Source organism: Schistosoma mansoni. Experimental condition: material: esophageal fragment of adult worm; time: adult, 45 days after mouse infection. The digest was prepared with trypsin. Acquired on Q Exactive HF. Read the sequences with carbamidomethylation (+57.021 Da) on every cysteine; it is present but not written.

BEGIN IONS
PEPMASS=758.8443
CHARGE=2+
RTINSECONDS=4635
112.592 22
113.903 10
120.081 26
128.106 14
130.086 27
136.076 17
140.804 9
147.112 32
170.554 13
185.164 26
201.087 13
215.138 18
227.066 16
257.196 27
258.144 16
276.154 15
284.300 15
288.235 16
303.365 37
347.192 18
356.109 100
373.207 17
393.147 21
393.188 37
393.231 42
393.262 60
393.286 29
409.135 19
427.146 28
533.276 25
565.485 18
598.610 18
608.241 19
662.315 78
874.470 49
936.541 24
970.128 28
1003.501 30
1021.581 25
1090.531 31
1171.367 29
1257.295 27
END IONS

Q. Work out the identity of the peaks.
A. 356.109 -> b3; 662.315 -> y5; 874.470 -> y7; 147.112 -> y1; 1090.531 -> y9; 1003.501 -> y8; 427.146 -> b4; 130.086 -> y1-NH3; 533.276 -> y4; 409.135 -> b4-H2O; 347.192 -> y3; 227.066 -> b2; 258.144 -> y2-H2O; 276.154 -> y2; 201.087 -> int. EA

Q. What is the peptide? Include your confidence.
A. {"[-17.0265]-QDEASELVEWAEK": "secure"}

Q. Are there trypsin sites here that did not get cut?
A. No missed sites.

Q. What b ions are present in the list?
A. b2, b3 and b4.

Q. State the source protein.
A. Putative heat shock protein (G4VJ99), residues 567 to 579; the same sequence is also encoded elsewhere (other genes: 1).